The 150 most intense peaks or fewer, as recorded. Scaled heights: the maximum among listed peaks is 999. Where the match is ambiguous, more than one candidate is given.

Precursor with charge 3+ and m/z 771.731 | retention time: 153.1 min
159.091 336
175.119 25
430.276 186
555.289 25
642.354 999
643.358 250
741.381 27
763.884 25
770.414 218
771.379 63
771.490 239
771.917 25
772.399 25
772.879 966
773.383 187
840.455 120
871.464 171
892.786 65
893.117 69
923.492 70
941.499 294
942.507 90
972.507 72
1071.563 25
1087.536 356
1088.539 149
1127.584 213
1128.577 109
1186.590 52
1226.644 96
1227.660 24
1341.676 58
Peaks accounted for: imm. W 159.091, y1 175.119, y4 430.276, b9-H2O 2+ 555.289, y6 642.354, y6 isotope 643.358, b6 741.381, b13-NH3 2+ 763.884, b7 840.455, y8 871.464, b8-H2O 923.492, b8 941.499, b8 isotope 942.507, y9 972.507, y10 1087.536, y10 isotope 1088.539, b9 1127.584, y11 1186.590, b10 1226.644, b11 1341.676
Best hit: LQDRVEVTWVDTTQPDALAR
Reliability: almost certain, 99%
Modifications: none; Theoretical neutral mass: 2312.1761 Da; Cleavages seen: 10 of 19; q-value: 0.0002; Protein match: Phosphonate dehydrogenase (ptxD, Q88HI1); Location: 19-38; Neutral mass: 2312.171 Da

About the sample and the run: Biological source: Pseudomonas putida KT2440. Recorded for this sample: strain: PaW85 (KT2440 isogenic); material: whole cells; genotype: rluA deletion; medium: M9 glucose + casamino acids; time: mid-log phase. Digestion enzyme: trypsin. These spectra were measured on LTQ Orbitrap XL.